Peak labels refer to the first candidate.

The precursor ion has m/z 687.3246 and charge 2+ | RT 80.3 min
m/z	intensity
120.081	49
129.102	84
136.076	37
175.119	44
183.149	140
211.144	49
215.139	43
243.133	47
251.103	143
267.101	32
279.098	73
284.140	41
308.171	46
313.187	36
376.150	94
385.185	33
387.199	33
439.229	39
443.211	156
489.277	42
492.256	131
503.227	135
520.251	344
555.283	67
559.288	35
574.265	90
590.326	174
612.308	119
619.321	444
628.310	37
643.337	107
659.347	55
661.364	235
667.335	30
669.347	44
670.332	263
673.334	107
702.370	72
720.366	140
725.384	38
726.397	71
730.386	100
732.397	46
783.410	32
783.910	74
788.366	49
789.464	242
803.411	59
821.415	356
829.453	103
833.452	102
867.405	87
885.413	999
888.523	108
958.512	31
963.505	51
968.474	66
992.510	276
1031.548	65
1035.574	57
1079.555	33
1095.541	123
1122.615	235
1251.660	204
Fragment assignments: y2+ +TM[Oxidation] = 267.101; y4+ +HV = 503.227; y5+ +A = 574.265; y6+ +V = 673.334; y7+ +D = 788.366; y8+ +P = 885.413; y8++ = 443.211; y10+ +PL = 1095.541; b2+ +DY = 279.098; b3+ +P = 376.150; y4-CH4SO+ = 439.229; y8-CH4SO+ = 821.415; y8-H2O+ = 867.405; y10-CH4SO+ = 1031.548; a2+ = 251.103; int VAH = 308.171; int PDVAH = 520.251; int PDVAHV = 619.321; Y immonium = 136.076
Proposed peptide: DYPLPDVAHVTM[Oxidation]
How sure: 85%
Not ruled out: DYPLPDVAH[Oxidation]VTM - 10%
These differ only in where the modification sits.
Elemental formula: C61H92N14O20S | Error: +1.0 ppm | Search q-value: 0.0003 | Source protein: Cytochrome c oxidase subunit 4 isoform 1, mitochondrial (Cox4i1, P19783) | Protein's organism: Mus musculus

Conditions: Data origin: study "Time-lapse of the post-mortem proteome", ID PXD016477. Species of origin: Mus musculus. Experimental condition: strain: CBB6F1; material: mandible (dentary); genotype: wild type; treatment: post-mortem at 21 °C; time: 24 h post-mortem. Digestion was done with trypsin. Measurements were performed with Q Exactive as the instrument.